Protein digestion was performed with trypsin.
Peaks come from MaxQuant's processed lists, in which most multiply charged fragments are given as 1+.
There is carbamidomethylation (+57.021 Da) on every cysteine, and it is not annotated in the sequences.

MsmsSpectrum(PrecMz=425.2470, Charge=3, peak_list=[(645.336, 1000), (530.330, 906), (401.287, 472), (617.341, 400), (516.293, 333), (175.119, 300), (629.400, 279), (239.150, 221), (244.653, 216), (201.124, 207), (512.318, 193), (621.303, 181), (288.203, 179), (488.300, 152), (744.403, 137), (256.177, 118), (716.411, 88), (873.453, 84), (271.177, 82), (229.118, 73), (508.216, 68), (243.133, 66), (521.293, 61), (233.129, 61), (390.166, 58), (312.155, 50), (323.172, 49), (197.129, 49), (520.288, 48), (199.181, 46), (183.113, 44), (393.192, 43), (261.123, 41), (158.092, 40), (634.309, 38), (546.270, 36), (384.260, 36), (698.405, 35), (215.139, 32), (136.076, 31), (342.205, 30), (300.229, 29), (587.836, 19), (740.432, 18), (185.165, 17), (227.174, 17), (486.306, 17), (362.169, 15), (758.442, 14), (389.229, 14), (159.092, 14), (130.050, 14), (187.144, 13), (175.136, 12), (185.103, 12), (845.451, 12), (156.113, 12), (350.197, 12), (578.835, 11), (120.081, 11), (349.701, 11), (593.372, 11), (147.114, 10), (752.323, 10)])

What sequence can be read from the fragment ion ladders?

Neutral mass 1272.719 Da (precursor m/z 425.2470, 3+).

y series, C-terminal end first, starting from the mass of water plus a proton (19.018):
y1 175.119: +156.101 = R
y2 288.203: +113.084 = L/I
y3 401.287: +113.084 = L/I
y4 530.330: +129.043 = E
y5 629.400: +99.070 = V
y6 758.442: +129.042 = E
Going from the last y ion to the whole peptide (MH+): 515.28 = a stretch that the mass alone does not identify

b series (read from the N-terminus; start 1.007, a proton):
b2 256.177: +255.170 = possibly R + V (order not shown)
b4 516.293: +260.116 = possibly L/I + M(+15.99), or P + Y (order not shown)
b5 645.336: +129.043 = E
b6 744.403: +99.067 = V
b7 873.453: +129.050 = E
End of the b ladder to MH+ - H2O: 382.26 = a stretch that the mass alone does not identify

That gives <255.170><260.116>EVELLR; these steps do not settle the rest. L = Leu or Ile.

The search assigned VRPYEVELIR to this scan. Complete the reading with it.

255.170 Da is VR, whose residues add up to 255.170.
260.116 Da is PY, whose residues add up to 260.116.
Peptide mass: 1272.719 Da (calculated).

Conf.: confident
Peak identities: 175.119 [y(1)+]; 288.203 [y(2)+]; 401.287 [y(3)+]; 530.330 [y(4)+]; 629.400 [y(5)+]; 758.442 [y(6)+]; 587.836 [y(9)++]; 256.177 [b(2)+]; 516.293 [b(4)+]; 645.336 [b(5)+]; 323.172 [b(5)++]; 744.403 [b(6)+]; 873.453 [b(7)+]; 158.092 [y(1)-NH3+]; 271.177 [y(2)-NH3+]; 384.260 [y(3)-NH3+]; 512.318 [y(4)-H2O+]; 740.432 [y(6)-H2O+]; 239.150 [b(2)-NH3+]; 120.081 [b(2)-NH3++]; 488.300 [a(4)+]; 617.341 [a(5)+]; 716.411 [a(6)+]; 845.451 [a(7)+]; 199.181 [LI-CO internal]; 201.124 [EV-CO internal]; 215.139 [EL-CO internal]; 227.174 [LI internal]; 229.118 [EV internal]; 233.129 [PY-CO internal]; 243.133 [EL internal]; 261.123 [PY internal]; 342.205 [VEL internal]; 390.166 [PYE internal]; 546.270 [RPYE internal]; 136.076 [Imm-Y]